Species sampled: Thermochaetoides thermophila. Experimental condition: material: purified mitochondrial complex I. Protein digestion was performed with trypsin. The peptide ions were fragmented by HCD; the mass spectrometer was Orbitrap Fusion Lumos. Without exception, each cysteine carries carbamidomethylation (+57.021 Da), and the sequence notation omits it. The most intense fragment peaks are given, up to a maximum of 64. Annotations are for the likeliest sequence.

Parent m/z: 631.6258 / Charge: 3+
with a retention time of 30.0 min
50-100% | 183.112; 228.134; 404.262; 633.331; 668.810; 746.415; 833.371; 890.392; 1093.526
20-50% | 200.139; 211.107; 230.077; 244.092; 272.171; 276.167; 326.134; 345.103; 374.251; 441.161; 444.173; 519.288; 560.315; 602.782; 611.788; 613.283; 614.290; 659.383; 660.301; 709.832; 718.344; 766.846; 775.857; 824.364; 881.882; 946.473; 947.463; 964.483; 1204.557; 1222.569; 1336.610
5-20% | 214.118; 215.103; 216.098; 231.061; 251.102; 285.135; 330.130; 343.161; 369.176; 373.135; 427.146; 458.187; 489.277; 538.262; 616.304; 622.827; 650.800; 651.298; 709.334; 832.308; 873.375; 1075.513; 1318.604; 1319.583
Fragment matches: 276.167 = y2 +TR, 404.262 = y3 +K, 519.288 = y4 +D, 633.331 = y5 +N, 746.415 = y6 +I, 964.483 = y7 +W(+31.99), 1093.526 = y8 +E, 1222.569 = y9 +E, 611.788 = y9++, 1336.610 = y10 +N, 668.810 = y10++, 718.344 = y11++ +V, 775.857 = y12++ +D, 833.371 = y13++ +D, 890.392 = y14++ +N, 228.134 = b2 +LN, 343.161 = b3 +D, 458.187 = b4 +D, 616.304 = y5-NH3, 946.473 = y7-H2O, 947.463 = y7-NH3, 1075.513 = y8-H2O, 538.262 = y8-H2O++, 1204.557 = y9-H2O, 602.782 = y9-H2O++, 1318.604 = y10-H2O, 1319.583 = y10-NH3, 660.301 = y10-NH3++, 709.334 = y11-H2O++, 709.832 = y11-NH3++, 766.846 = y12-H2O++, 824.364 = y13-H2O++, 881.882 = y14-NH3++, 211.107 = b2-NH3, 326.134 = b3-NH3, 441.161 = b4-NH3, 200.139 = a2, 214.118 = internal-VN, 215.103 = internal-DV, 216.098 = internal-NE-CO, 230.077 = internal-ND, 231.061 = internal-DD, 244.092 = internal-NE, 330.130 = internal-DDV, 345.103 = internal-NDD, 373.135 = internal-NEE, 444.173 = internal-NDDV
Leading candidate: LNDDVNEEW(+31.99)INDKTR (0.90)
Modified residues: dioxidation on W9
Calculated mass: 1891.8548 Da
Share of listed intensity explained: 81%
Bonds covered: 13 of 14
Protein match: NADH-ubiquinone oxidoreductase 78 kDa subunit, mitochondrial (CTHT_0005960, G0RYA1)
Protein positions: 289-303
Species: Chaetomium thermophilum
Neutral mass: 1891.856 Da
Stretches of unproven order: T14-R15